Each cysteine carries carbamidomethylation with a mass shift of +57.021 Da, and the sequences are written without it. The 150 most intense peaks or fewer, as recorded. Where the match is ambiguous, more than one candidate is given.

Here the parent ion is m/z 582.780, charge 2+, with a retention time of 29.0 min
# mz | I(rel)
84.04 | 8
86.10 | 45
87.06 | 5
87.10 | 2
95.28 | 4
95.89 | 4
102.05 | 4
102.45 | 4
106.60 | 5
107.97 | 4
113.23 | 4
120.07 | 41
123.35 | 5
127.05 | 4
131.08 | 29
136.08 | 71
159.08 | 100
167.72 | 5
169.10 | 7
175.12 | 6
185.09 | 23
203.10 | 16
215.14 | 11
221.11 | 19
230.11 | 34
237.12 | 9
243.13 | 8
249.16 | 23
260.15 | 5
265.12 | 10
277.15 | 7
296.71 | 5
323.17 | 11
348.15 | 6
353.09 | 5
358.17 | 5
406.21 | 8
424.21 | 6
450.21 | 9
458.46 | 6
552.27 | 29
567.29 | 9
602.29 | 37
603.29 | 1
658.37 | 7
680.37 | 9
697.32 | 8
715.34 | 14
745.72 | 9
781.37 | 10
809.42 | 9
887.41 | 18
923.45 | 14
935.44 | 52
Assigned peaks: y1 +T = 120.07; y2 +T = 221.11; y8 = 935.44; b2 +SA = 159.08; b3 +A = 230.11; b5 +PP = 424.21; b6 +Q = 552.27; b8 +TQ = 781.37; y1-H2O = 102.05; y2-H2O = 203.10; b5-H2O = 406.21; a2 = 131.08; int(AP) = 169.10; int(YT-CO) = 237.12; int(YT) = 265.12; int(PPQ) = 323.17; int(QTQ) = 358.17; int(PPQTQY) = 715.34; Imm-Q-NH3 = 84.04; Imm-Y = 136.08
Rank 1: SAAPPQTQYTT, 0.99
Share of listed intensity explained: 60%
From protein: PiggyBac transposable element-derived protein domain-containing protein (GSPATT00012475001, A0D1N4)
Protein positions: 268-278
Organism: Paramecium tetraurelia
Observed mass: 1163.545 Da

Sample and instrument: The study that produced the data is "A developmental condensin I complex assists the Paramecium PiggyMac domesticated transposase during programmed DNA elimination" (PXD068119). Sample: Paramecium tetraurelia. The study asks how the Paramecium PiggyMac (Pgm) domesticated transposase and its PgmL partners are targeted during programmed DNA elimination. Proximity labelling proteomes of Pgm and PgmL4a revealed condensin I subunits, and immunoprecipitations of a developmental condensin tested its physical links to the cleavage machinery. Protein cleavage by trypsin. Analysis was carried out on timsTOF Pro 2.